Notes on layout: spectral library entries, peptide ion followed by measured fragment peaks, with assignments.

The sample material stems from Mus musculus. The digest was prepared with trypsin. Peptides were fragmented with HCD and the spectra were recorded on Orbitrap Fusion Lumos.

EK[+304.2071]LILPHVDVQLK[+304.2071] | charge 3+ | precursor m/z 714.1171
110.071 17 immonium H
136.076 9
166.062 10
174.108 9
175.119 11
178.265 8
207.124 26 int PH-CO
230.171 20
235.119 67 int PH
305.214 22 intact tag
323.225 12
334.188 13 int PHV
338.222 9 b3(2+)
350.719 10
352.162 8 int HVD
378.194 13
386.238 11
388.288 17
418.299 12
449.215 36 int PHVD
451.321 67 y1
497.324 11
499.832 8 b6(2+)
548.281 10 int PHVDV
554.364 17
562.352 45 b2
564.405 49 y2
568.363 30 b7(2+)
571.847 13 y7(2+)
574.390 8
592.328 9
614.310 14
617.897 16 b8(2+)
620.374 28 y8(2+)
657.428 8 b3-H2O
663.837 70
674.444 9
675.440 100 b3
675.911 11
676.341 11 int PHVDVQ
692.463 42 y3
705.351 11
724.945 10 b10(2+)
760.525 10 a4
770.511 11 b4-H2O
771.466 12
788.521 83 b4
788.978 12 b11(2+)
789.424 11
791.532 32 y4
818.439 14
873.611 13 a5
883.597 15 b5-H2O
901.606 87 b5
906.560 65 y5
949.477 31
992.115 10
993.120 10
1005.628 37 y6
1078.518 9
1142.687 12 y7
1153.562 12
1227.618 15
1239.741 38 y8
Assignment confidence: 0.99

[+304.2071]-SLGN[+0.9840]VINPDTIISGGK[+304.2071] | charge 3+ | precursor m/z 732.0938
101.071 7
110.071 6
120.081 7
136.075 7
158.964 6
167.081 5
175.119 7
178.261 47
183.149 8
210.025 5
211.144 5
213.087 14 int PD
228.134 12 int IN
230.170 12
296.107 5
296.124 54 int PDT-H2O
304.161 12
305.214 11 intact tag
314.134 22 int PDT
323.225 7
387.755 6
388.289 8
392.247 5 b1
404.282 5
410.167 11
418.298 9
427.219 6 int PDTI
451.321 39 y1
505.331 7 b2
508.341 19 y2
531.382 5
548.336 7 y3-NH3
564.405 9
565.363 56 y3
599.817 6
641.334 14
650.341 5
652.397 84 y4
655.315 10
656.317 10
658.856 5
661.422 27
665.453 8
677.380 50 b4
765.480 39 y5
769.426 7
774.507 22
776.446 57 b5
788.487 18
867.394 8
868.394 12
873.568 6
874.574 7
878.560 6 y6
889.531 61 b6
901.565 14
975.578 5 a7
1002.639 5
1003.573 100 b7
1077.531 14
1078.539 27
1213.648 7
1298.688 7 b10-H2O
1308.685 5
Assignment confidence: 0.98

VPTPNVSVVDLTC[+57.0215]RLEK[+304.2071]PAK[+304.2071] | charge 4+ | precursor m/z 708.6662
169.134 27 a2
171.113 26 int PT-CO
181.097 6 int PT-H2O
184.108 6 int PN-CO
186.124 6
197.129 40 b2
199.108 32 int PT
212.103 56 int PN
230.171 11
244.166 7
245.092 5
254.150 7
283.177 5
295.140 9 int TPN-H2O
298.177 19 b3
305.216 5 intact tag
311.172 28 int PNV
313.152 5 int TPN
380.194 10
388.289 5
398.204 9 int PNVS
412.220 5 int TPNV
451.321 9 y1
479.262 7
501.225 5
526.361 10 y4(2+)
608.707 41 y10(3+)
619.411 37 y3
634.372 25 y17(4+)
634.623 28 y17(4+) M+1
647.049 13 y11(3+)
655.132 12
655.382 12
659.634 5 y18(4+)
659.885 5 y18(4+) M+1
680.072 35 y12(3+)
713.096 27 y13(3+)
742.106 100 y14(3+)
775.129 43 y15(3+)
803.452 5
807.470 6
813.143 38 y16(3+)
816.802 5
833.996 7
839.821 9
845.495 87 y17(3+)
856.014 8 y9(2+)
879.177 17 y18(3+)
891.500 5
912.557 15 y10(2+)
941.542 6
958.536 10
970.070 22 y11(2+)
1019.604 27 y12(2+)
1032.588 7
1034.092 16
1069.139 12 y13(2+)
1083.127 5
1112.655 34 y14(2+)
1140.145 5
1162.190 9 y15(2+)
1187.670 9
1189.176 20
1219.207 5 y16(2+)
Assignment confidence: 0.99

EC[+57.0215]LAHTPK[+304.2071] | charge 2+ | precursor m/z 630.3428
110.071 16 immonium H
110.176 7
111.131 6
115.798 7
120.038 8
122.317 7
149.003 9
149.099 10
149.108 13
149.116 14
149.125 19
149.134 41
149.143 73
149.154 77
149.163 47
149.172 23
149.182 16
149.190 14
149.198 10
149.217 9
175.119 9
178.257 70
178.267 22
199.864 9
204.291 10
228.846 9
230.170 17
239.113 18
262.547 10
290.080 12 b2
305.215 11 intact tag
323.225 9
337.770 10
388.290 13
403.163 17 b3
420.261 11 y5-H2O(2+)
451.320 39 y1
490.734 41
548.373 100 y2
582.904 10
583.268 20 a5
611.261 13 b5
621.337 24 precursor-H2O(2+)
637.382 13
649.423 25 y3
712.308 17 b6
724.418 12
794.670 11
1010.471 14
1104.670 32
1105.656 11
1243.706 12
Assignment confidence: 0.98

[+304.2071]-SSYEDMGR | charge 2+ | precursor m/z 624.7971
104.053 5 immonium M
158.093 9 y1-NH3
158.964 4
175.119 24 y1
178.258 19
215.114 7 y2-NH3
230.170 22
232.140 6 y2
232.177 4
305.215 13 intact tag
323.225 9
346.154 6 y3-NH3
363.181 100 y3
392.246 6 b1
408.141 4 int YED
436.256 9
451.286 3 a2
451.321 15
461.181 4 y4-NH3
478.208 15 y4
479.279 6 b2
519.294 5
522.358 12
542.331 7
548.833 5
555.844 12
592.853 99
615.791 6 precursor-H2O(2+)
617.344 4
619.322 5
635.445 3
642.344 9 b3
666.416 4
734.385 4
749.448 7
771.385 11 b4
856.471 6
857.344 7 y7
857.974 7
858.476 10
868.398 3 b5-H2O
880.483 4
886.412 48 b5
955.541 6
1017.439 5
1019.425 6
1024.561 11
1027.573 10
1028.578 13
1029.585 27
1030.577 28
1070.433 6
1071.430 8
1073.442 7
1076.444 9
1088.449 60
1088.559 4
1090.459 39
1091.460 40
1092.465 41
1093.586 10
1117.449 4
1118.453 5
1120.460 5
Assignment confidence: 0.99